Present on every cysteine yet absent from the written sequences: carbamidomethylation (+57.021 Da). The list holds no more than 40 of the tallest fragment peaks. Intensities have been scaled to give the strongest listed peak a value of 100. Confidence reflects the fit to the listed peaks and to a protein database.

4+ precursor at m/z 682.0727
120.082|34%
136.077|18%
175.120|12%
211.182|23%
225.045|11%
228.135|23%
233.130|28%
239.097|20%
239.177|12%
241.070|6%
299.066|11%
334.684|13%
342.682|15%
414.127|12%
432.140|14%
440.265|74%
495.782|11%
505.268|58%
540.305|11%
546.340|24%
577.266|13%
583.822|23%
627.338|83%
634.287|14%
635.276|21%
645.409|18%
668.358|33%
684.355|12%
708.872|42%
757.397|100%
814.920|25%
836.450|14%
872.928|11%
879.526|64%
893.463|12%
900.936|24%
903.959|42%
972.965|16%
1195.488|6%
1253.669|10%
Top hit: VQEGYGFGSGDDPYSSAEPHVSGVKR, 99%
PTMs: none
Molecular formula: C118H173N33O42
Calculated mass: 2724.2416 Da
Precursor error: +7.4 ppm
Matched intensity: 68%
Backbone bonds with an ion: 14 of 25
Source protein: Transcription intermediary factor 1-beta (TRIM28, Q13263)
Residues: 445-470
Organism: Homo sapiens
Measured neutral mass: 2724.262 Da
Peak identities: 175.120 y1 +R | 546.340 y5 | 645.409 y6 +V | 879.526 y8 +PH | 440.265 y8^2 | 540.305 y10^2 +AE | 583.822 y11^2 +S | 1253.669 y12 +S | 627.338 y12^2 | 708.872 y13^2 +Y | 757.397 y14^2 +P | 505.268 y14^3 | 900.936 y17^2 +GDD | 972.965 y19^2 +GS | 228.135 b2 +VQ | 577.266 b5 +EGY | 634.287 b6 +G | 495.782 y9-H2O^2 | 635.276 int(PYSSAE) | 120.082 imm. F | 136.077 imm. Y

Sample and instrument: The material is from Homo sapiens. Dissociation method: HCD.